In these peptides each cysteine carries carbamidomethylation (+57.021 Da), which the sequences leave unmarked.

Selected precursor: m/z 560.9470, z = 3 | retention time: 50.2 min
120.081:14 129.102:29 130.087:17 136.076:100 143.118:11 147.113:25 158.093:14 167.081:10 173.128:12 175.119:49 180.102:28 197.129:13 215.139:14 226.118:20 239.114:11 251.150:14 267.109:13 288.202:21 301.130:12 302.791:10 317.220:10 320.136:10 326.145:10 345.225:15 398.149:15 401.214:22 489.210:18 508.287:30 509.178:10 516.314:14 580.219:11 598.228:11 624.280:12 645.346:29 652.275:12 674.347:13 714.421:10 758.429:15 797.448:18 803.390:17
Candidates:
- YSTHYIIEENNGLK | 0.90
Chemical formula: C75H113N19O25
Mass error: +2.2 ppm
Matched intensity: 36%
Organism: Proteus mirabilis
Neutral mass: 1679.819 Da
What each peak is: {"y1-H2O+": 129.102, "y1-NH3+": 130.087, "imm Y": 136.076, "y1+": 147.113, "y3+": 317.220, "int. STH": 326.145, "b4+": 489.210, "a5+": 624.280, "b5+": 652.275, "y6+": 674.347, "y7+": 803.390}

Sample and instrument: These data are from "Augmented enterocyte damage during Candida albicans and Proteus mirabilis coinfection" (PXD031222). Species listed for the study: Candida albicans and Proteus mirabilis HI4320. Sample details: strain: HI4320; medium: KBM cell culture medium; treatment: none (unconditioned medium); time: 5 h. Digest: trypsin. The peptides were measured on Q Exactive HF.